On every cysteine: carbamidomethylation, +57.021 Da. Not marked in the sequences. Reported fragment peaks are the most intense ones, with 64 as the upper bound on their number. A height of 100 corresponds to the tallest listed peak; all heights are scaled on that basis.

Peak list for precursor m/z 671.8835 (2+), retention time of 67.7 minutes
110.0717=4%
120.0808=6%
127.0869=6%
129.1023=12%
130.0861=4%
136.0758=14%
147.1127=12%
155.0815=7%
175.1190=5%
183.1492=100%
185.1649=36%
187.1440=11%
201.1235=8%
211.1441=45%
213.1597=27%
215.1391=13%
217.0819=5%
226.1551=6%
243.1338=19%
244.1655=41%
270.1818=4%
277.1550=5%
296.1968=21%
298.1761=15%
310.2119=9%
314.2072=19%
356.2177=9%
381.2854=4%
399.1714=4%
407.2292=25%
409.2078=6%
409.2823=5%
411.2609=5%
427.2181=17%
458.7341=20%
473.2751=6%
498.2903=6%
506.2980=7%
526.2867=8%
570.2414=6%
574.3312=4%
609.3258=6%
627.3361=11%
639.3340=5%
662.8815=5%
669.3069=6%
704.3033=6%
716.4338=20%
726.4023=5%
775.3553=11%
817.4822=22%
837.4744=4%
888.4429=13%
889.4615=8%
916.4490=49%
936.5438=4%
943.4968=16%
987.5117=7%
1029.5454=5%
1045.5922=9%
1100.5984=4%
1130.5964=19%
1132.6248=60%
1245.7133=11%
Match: PLSEVTPIVYPK
Posterior probability: 99%
PTMs: none
Molecular formula: C64H103N13O18
Explained intensity: 64%
Bond coverage: 10 of 11
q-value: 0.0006
Precursor neutral mass: 1341.752 Da
Order taken from the database: P7-I8
Fragment assignments: {"129.1023": "y1-H2O", "130.0861": "y1-NH3", "136.0758": "imm(Y)", "147.1127": "y1", "183.1492": "a2", "185.1649": "int IV-CO", "201.1235": "int LS", "211.1441": "b2", "213.1597": "int IV", "217.0819": "int SE", "226.1551": "y2-H2O", "244.1655": "y2", "270.1818": "a3", "298.1761": "b3", "310.2119": "int PIV", "407.2292": "y3", "409.2078": "b4-H2O", "411.2609": "int VTPI", "427.2181": "b4", "473.2751": "int PIVY", "498.2903": "a5", "506.2980": "y4", "526.2867": "b5", "609.3258": "b6-H2O", "627.3361": "b6", "662.8815": "precursor-H2O++", "716.4338": "y6", "817.4822": "y7", "837.4744": "b8", "936.5438": "b9", "1045.5922": "y9", "1132.6248": "y10", "1245.7133": "y11"}

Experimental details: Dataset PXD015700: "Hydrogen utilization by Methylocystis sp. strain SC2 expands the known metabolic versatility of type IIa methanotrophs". Sample source (organism): Methylocystis hydrogenophila. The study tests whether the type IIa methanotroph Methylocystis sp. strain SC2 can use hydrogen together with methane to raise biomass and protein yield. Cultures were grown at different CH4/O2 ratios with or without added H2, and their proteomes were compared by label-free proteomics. Conditions of this sample: strain: SC2; material: cells. The protease here was trypsin. What were the spectra measured on? Q Exactive.